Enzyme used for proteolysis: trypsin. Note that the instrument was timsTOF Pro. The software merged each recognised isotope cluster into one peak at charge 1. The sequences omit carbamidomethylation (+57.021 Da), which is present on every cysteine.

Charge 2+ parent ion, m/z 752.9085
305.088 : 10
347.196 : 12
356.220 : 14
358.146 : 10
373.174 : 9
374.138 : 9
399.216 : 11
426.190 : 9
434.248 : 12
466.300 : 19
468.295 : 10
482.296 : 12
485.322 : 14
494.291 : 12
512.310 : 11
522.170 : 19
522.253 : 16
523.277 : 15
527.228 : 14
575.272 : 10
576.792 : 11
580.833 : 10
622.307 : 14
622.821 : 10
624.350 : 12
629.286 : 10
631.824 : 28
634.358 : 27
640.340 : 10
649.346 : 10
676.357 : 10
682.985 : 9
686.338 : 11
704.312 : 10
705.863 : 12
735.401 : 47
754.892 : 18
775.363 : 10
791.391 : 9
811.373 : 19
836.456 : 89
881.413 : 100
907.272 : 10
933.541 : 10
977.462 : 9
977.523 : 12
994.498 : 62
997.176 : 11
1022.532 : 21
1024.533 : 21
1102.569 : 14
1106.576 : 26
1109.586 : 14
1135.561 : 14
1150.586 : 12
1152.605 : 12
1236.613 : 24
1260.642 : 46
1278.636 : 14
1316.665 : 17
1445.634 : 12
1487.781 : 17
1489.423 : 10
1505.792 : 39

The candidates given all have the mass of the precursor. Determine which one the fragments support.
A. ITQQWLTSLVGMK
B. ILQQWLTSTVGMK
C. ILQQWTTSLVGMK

Best fit: C
The b and y ion matches total 3 for A, 5 for B and 7 for C.

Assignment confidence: confident, 99%
Explained peaks:
ion	m/z
y(4)	434.25
y(6)	634.36
y(7)	735.40
y(8)	836.46
y(9)	1022.53
y(10)	1150.59
y(11)	1278.64
y(11)-H2O	1260.64